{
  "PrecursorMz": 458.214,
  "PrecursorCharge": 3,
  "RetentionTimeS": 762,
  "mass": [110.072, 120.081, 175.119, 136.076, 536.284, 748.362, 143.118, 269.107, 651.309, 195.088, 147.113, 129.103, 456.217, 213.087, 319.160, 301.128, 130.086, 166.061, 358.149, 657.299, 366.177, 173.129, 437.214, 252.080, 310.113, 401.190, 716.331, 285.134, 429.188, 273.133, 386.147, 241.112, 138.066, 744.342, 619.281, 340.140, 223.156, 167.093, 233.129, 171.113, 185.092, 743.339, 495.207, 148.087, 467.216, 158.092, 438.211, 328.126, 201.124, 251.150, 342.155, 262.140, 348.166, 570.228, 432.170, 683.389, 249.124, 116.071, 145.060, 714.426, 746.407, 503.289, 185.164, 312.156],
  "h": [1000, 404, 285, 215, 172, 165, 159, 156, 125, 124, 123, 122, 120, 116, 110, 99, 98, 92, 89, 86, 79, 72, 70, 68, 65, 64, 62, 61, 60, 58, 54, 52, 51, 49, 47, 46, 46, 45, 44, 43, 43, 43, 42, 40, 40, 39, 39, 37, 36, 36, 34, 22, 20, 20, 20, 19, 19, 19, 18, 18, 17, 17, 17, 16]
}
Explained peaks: 147.11 y_1 +K; 262.14 y_2 +D; 319.16 y_3 +G; 456.22 y_4 +H; 619.28 y_5 +Y; 716.33 y_6 +P; 145.06 b_2 +SG; 429.19 b_4 +FH; 657.30 b_6 +ID; 129.10 y_1-H2O; 130.09 y_1-NH3; 438.21 y_4-H2O; 401.19 a_4; 167.09 int(HG-CO); 185.09 int(DP-CO); 195.09 int(HG); 213.09 int(DP); 223.16 int(HI-CO); 251.15 int(HI); 273.13 int(YH-CO); 285.13 int(FH); 301.13 int(YH); 310.11 int(HGD); 342.16 int(GFH); 358.15 int(YHG); 366.18 int(HID); 570.23 int(PYHGD); 110.07 immonium H; 120.08 immonium F; 136.08 immonium Y
First choice: SGFHIDPYHGDK (0.99)
Mods: none
Molecular formula: C62H85N17O19
Monoisotopic mass: 1371.6208 Da
Intensity explained: 62%
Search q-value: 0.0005
Measured neutral mass: 1371.620 Da
Order taken from the database: S1-G2, F3-H4, I5-D6

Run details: Protein digestion was performed with trypsin. Note that the instrument was Q Exactive.